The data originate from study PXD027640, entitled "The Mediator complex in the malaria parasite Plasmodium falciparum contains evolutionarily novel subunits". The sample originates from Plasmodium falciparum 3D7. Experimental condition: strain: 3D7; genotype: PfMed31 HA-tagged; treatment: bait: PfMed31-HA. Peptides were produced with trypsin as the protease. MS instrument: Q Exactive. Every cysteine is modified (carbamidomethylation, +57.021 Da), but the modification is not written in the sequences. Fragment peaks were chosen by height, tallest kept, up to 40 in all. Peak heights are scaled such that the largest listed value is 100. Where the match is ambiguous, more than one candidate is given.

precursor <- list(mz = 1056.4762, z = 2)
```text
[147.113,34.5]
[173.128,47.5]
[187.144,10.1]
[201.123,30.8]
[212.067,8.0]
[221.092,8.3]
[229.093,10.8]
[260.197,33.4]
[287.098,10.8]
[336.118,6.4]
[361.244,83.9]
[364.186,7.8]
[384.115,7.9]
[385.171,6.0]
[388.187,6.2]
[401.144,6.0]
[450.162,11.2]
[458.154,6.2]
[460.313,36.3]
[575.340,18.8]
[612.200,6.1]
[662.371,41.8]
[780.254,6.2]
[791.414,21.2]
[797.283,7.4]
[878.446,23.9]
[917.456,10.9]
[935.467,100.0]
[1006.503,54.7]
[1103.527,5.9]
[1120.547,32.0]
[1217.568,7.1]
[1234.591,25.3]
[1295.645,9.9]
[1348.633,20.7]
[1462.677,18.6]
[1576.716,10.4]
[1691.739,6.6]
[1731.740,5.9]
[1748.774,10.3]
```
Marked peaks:
- y9, 935.467
- y3, 361.244
- y10, 1006.503
- a2, 173.128
- y6, 662.371
- y4, 460.313
- y1, 147.113
- y2, 260.197
- y11, 1120.547
- b2, 201.123
- y12, 1234.591
- y8, 878.446
- y7, 791.414
- y13, 1348.633
- y5, 575.340
- y14, 1462.677
- int. YGN[Deamidated]N, 450.162
- y9-H2O, 917.456
- int. GN[Deamidated]N, 287.098
- int. NN, 229.093
- y15, 1576.716
- y17, 1748.774
- int. YG, 221.092
- b3, 364.186
- y12-NH3, 1217.568
- y16, 1691.739
- int. YGN[Deamidated], 336.118
- int. GN[Deamidated]NN, 401.144
- y17-NH3, 1731.740
- y11-NH3, 1103.527
Sequence: SLYGN[Deamidated]NNNNNAGSESDVTLK
Confidence in the match: 0.85
Alternative assignments: SLYGNN[Deamidated]NNNNAGSESDVTLK (0.15)
The site of the modification is ambiguous.
PTMs: deamidation on N5
Theoretical neutral mass: 2110.9403 Da
Precursor mass error: -1.2 ppm
Explained intensity: 91%
Organism: Plasmodium falciparum
Precursor neutral mass: 2110.938 Da